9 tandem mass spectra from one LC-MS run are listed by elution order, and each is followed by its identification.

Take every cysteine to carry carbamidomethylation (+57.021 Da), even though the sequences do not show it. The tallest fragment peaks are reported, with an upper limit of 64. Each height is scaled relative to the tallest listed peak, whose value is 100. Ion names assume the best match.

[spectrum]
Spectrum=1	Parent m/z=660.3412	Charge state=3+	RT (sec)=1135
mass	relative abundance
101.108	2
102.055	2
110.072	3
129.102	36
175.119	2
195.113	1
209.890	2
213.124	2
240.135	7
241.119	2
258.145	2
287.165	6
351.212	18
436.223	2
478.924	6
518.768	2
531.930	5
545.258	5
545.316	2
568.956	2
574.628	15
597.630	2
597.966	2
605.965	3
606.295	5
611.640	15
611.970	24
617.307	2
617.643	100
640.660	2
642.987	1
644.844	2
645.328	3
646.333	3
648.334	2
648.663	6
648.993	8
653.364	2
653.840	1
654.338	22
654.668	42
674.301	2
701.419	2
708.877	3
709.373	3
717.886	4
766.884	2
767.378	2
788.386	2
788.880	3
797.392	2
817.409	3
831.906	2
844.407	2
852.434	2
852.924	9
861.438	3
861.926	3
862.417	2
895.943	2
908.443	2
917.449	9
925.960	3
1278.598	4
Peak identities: y5 (545.316), y6 +R (701.419), y6^2 (351.212), y9^2 +GYD (518.768), y11^2 +LR (653.364), y12^2 +E (717.886), y15^2 +ATD (861.438), y15^3 (574.628), y16^2 +E (925.960), y16^3 (617.643), b2 +KE (258.145), b5 +ATD (545.258), b6 +E (674.301), b11 (1278.598), y1-H2O (129.102), y11-NH3^2 (644.844), y12-H2O^2 (708.877), y12-NH3^2 (709.373), y13-NH3^2 (766.884), y14-NH3^2 (817.409), y15-H2O^2 (852.434), y15-NH3^2 (852.924), y16-NH3^2 (917.449), b2-H2O (240.135), b2-NH3 (241.119), b16-NH3^2 (908.443), a1 (101.108), p-H2O^3 (654.338), p-NH3^3 (654.668), imm. E (102.055)
Proposed peptides:
1. KEATDELRGYDRAGNRK, probability 0.90
Neutral mass: 1978.002 Da

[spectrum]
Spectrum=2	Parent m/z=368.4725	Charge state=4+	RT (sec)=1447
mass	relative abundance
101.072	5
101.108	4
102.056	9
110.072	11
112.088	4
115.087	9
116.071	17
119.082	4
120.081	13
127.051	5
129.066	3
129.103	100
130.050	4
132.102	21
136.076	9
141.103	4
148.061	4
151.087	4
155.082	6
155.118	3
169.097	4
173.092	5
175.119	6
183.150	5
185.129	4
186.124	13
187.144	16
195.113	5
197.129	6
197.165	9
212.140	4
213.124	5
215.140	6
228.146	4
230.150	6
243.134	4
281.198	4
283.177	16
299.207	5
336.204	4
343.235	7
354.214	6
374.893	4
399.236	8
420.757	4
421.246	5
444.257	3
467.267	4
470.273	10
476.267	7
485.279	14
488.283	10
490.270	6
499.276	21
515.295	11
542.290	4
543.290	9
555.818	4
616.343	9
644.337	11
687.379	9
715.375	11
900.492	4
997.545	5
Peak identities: y1 +L (132.102), y4 +RAE (488.283), b2 +KT (230.150), b3 +L (343.235), y2-H2O (243.134), y4-H2O (470.273), y11-H2O^2 (555.818), b2-H2O (212.140), b2-NH3 (213.124), a1 (101.108), imm. E (102.056), imm. R-NH3 (112.088)
Proposed peptides:
1. KTLPGKATSVRAEL, probability 0.90
Neutral mass: 1469.861 Da

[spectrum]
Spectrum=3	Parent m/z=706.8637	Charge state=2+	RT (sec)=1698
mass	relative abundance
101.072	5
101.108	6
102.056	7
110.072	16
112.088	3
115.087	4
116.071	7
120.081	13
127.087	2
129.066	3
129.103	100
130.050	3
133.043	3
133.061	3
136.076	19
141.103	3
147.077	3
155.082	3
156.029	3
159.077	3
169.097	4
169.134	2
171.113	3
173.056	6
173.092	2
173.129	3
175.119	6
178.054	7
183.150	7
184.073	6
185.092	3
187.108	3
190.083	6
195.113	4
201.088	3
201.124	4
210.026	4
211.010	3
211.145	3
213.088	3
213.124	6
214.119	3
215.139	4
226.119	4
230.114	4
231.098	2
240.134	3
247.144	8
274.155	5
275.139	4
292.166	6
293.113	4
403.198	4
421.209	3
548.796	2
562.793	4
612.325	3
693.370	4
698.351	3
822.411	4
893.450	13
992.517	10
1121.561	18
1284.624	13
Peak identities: y2 +NG (190.083), y6 (693.370), y7 +E (822.411), y8 +A (893.450), y9 +V (992.517), y10 +E (1121.561), y11 +Y (1284.624), b2 +KY (292.166), b3 +E (421.209), b9^2 (562.793), b10^2 +V (612.325), y2-NH3 (173.056), b2-H2O (274.155), b2-NH3 (275.139), b3-H2O (403.198), a1 (101.108), p-NH3^2 (698.351), imm. E (102.056), imm. R-NH3 (112.088), imm. F (120.081), imm. Y (136.076)
Proposed peptides:
1. KYEVAERTFVNG, probability 0.99
Neutral mass: 1411.713 Da

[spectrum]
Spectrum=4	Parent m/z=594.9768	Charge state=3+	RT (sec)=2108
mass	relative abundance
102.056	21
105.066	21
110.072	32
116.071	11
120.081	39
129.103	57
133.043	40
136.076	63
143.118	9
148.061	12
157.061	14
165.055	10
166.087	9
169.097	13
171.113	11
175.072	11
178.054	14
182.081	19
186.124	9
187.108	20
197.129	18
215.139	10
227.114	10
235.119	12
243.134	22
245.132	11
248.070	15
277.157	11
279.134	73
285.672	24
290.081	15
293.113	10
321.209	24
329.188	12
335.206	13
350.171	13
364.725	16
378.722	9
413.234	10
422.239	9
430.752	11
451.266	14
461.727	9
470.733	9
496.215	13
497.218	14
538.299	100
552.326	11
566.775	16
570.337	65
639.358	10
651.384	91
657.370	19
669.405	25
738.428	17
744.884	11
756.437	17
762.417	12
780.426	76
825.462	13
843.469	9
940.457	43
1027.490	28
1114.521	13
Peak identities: y1 +Y (182.081), y3 +RL (451.266), y4 +S (538.299), y5 +I (651.384), y6 +E (780.426), y7 +C (940.457), y7^2 (470.733), y8 +S (1027.490), y9 +S (1114.521), b5 (570.337), b5^2 (285.672), b6 +V (669.405), b6^2 (335.206), b7 +S (756.437), b7^2 (378.722), b8 +S (843.469), b8^2 (422.239), b10^2 +CE (566.775), b13^2 +ISR (744.884), y6-H2O (762.417), y7-H2O^2 (461.727), b5-H2O (552.326), b5-NH3^2 (277.157), b7-H2O (738.428), b8-H2O (825.462), b8-H2O^2 (413.234), int. GL-CO (143.118), int. SS-H2O (157.061), int. VS-H2O (169.097), int. GL (171.113), int. SS (175.072), int. VS (187.108), int. EI-CO (215.139), int. EI (243.134), int. SC (248.070), int. CE (290.081), imm. E (102.056), imm. C(cam) (133.043), imm. Y (136.076)
Proposed peptides:
1. KRGLDVSSCEISRLY, probability 0.99
Neutral mass: 1781.909 Da

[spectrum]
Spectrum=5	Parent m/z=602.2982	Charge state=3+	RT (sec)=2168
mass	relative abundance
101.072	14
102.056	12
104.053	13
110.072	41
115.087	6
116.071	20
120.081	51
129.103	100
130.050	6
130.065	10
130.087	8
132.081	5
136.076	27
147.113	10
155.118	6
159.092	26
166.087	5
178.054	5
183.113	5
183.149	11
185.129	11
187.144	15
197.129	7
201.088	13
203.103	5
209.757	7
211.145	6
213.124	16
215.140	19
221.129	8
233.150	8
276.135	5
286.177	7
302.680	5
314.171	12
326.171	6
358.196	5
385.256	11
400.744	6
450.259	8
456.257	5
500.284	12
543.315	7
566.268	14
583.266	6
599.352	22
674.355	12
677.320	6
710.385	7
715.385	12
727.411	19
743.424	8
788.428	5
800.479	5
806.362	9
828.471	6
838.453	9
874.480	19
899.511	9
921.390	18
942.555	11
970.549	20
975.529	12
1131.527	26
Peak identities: y5 (677.320), y6 +E (806.362), y7 +D (921.390), y9 +PI (1131.527), y9^2 (566.268), b5 (543.315), b6 +M (674.355), b2-NH3 (213.124), int. TLA (286.177), int. LAE (314.171), int. PID (326.171), imm. E (102.056), imm. M (104.053), imm. H (110.072), imm. Y (136.076)
Proposed peptides:
1. KTLAEMPIDEARYHM, probability 0.90
Neutral mass: 1803.873 Da

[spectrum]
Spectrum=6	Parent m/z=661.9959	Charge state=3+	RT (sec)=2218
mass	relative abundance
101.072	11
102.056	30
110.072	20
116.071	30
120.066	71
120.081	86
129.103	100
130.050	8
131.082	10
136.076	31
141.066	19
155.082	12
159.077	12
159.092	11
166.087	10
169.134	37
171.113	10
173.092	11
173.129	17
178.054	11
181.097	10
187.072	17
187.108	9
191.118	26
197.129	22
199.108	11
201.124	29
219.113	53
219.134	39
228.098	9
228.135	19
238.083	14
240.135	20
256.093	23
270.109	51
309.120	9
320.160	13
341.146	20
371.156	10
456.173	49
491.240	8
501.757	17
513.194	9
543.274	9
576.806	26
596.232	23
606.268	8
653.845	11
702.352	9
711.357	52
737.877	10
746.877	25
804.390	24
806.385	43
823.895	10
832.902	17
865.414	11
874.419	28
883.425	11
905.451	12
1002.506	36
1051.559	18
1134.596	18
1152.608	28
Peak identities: y1 +T (120.066), y2 +V (219.134), b8 (1051.559), b9 +T (1152.608), b9^2 (576.806), b11^2 +PG (653.845), b12^2 +D (711.357), b13^2 +A (746.877), b14^2 +D (804.390), b15^2 +G (832.902), b16^2 +T (883.425), y1-H2O (102.056), y2-H2O (201.124), b2-H2O (240.135), b9-H2O (1134.596), b12-H2O^2 (702.352), b13-H2O^2 (737.877), b15-H2O^2 (823.895), b16-H2O^2 (874.419), int. PGD (270.109), int. PGDA (341.146), int. TPGD (371.156), int. PGDAD (456.173), int. PGDADG (513.194), imm. F (120.081)
Proposed peptides:
1. KEFLRTFETPGDADGTVT, probability 0.99
Neutral mass: 1982.966 Da

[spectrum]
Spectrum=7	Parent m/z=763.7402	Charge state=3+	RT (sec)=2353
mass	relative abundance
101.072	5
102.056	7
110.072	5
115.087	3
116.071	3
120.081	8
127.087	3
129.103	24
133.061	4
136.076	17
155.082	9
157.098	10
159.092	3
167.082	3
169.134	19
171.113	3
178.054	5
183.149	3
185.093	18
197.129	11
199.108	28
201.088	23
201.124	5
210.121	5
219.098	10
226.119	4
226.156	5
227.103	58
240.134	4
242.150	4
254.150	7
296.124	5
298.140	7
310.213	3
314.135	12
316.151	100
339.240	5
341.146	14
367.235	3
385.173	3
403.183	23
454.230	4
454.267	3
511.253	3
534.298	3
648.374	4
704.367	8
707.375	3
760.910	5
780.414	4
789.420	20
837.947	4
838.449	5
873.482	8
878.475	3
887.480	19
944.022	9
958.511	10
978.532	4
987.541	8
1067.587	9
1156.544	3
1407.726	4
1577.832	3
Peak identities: y2 +EA (219.098), y3 +P (316.151), y4 +S (403.183), b10 (1067.587), b10^2 (534.298), b14 (1407.726), b14^2 (704.367), b15^2 +L (760.910), b16 +G (1577.832), b16^2 (789.420), b17^2 +P (837.947), b18^2 +V (887.480), b19^2 +I (944.022), b20^2 +S (987.541), y2-H2O (201.088), y3-H2O (298.140), y4-H2O (385.173), b2-H2O (240.134), b16-H2O^2 (780.414), b18-H2O^2 (878.475), b20-H2O^2 (978.532), int. GP-CO (127.087), int. VG-CO (129.103), int. GP (155.082), int. VG (157.098), int. SP-H2O (167.082), int. PV-CO (169.134), int. LG (171.113), int. SP (185.093), int. PV (197.129), int. EP-CO (199.108), int. IS (201.124), int. PGA (226.119), int. EP (227.103), int. VGP (254.150), int. SPE-H2O (296.124), int. PVI (310.213), int. SPE (314.135), int. PGAD (341.146), int. LGPV (367.235), int. PGADL (454.230), int. PGADLG (511.253), imm. E (102.056), b17^2 13C (838.449)
Proposed peptides:
1. KELRVGPGTEPGADLGPVISPEA, probability 0.90
Neutral mass: 2288.199 Da

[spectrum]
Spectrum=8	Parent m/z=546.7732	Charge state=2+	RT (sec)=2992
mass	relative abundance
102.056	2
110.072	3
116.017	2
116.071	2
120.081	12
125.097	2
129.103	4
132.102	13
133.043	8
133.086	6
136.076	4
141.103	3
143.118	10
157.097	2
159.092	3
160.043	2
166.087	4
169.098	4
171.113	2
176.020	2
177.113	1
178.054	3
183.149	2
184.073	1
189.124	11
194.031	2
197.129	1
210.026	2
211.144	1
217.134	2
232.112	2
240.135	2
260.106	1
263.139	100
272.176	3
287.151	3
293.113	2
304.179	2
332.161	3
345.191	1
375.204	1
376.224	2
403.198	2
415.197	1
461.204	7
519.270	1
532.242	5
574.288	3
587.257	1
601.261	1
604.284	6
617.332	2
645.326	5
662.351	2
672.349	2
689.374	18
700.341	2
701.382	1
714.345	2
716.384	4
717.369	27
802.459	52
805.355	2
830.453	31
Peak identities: y1 +L (132.102), y2 +G (189.124), b2 +AP (169.098), b3 +A (240.135), b4 +Y (403.198), b5 +E (532.242), b6 +I (645.326), b7 +C (805.355), y2-H2O (171.113), a2 (141.103), a4 (375.204), a6 (617.332), imm. E (102.056), imm. C(cam) (133.043), imm. Y (136.076)
Proposed peptides:
1. APAYEICVGL, probability 0.90
Neutral mass: 1091.532 Da

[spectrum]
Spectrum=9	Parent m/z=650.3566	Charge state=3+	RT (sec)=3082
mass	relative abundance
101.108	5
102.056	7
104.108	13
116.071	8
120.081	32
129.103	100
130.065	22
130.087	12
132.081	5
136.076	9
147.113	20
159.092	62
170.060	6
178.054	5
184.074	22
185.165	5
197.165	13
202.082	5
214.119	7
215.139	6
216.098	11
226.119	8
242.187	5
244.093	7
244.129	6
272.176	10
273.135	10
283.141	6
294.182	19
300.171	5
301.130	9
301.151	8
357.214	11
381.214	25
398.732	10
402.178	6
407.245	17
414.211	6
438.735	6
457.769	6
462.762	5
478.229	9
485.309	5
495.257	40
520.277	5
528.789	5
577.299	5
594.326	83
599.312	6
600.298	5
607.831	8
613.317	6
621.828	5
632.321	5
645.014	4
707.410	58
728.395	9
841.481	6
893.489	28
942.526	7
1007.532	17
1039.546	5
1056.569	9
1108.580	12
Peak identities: y1 +K (147.113), y2 +F (294.182), y3 +S (381.214), y4 +N (495.257), y5 +V (594.326), y6 +I (707.410), y7 +W (893.489), y8 +N (1007.532), y9 +T (1108.580), b2 +KI (242.187), b3 +D (357.214), b4 +K (485.309), b6 +NE (728.395), b7 +L (841.481), b8 +T (942.526), b9 +N (1056.569), b9^2 (528.789), b10^2 +W (621.828), y1-H2O (129.103), y1-NH3 (130.087), y4-NH3 (478.229), y5-NH3 (577.299), y7-NH3^2 (438.735), b8-H2O^2 (462.762), b9-NH3 (1039.546), b9-NH3^2 (520.277), b10-NH3^2 (613.317), a1 (101.108), int. NS-H2O (184.074), int. NS (202.082), int. VN (214.119), int. LT (215.139), int. TN (216.098), int. NE (244.093), int. DK (244.129), int. WI-CO (272.176), int. NW-CO (273.135), int. VNS-H2O (283.141), int. WI (300.171), int. NW (301.130), int. VNS (301.151), int. TNW (402.178), imm. E (102.056), imm. F (120.081), imm. W (159.092)
Proposed peptides:
1. KIDKNELTNWIVNSFK, probability 0.99
Taxon: Macrostomum lignano; Neutral mass: 1948.048 Da

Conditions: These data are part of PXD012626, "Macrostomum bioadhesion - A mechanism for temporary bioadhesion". The specimen is from Macrostomum lignano. Conditions of this sample: strain: DV1; material: tail tissue; extract: deglycosylated. Cleaved with Lys-N. Note that the data were acquired on Q Exactive with HCD fragmentation.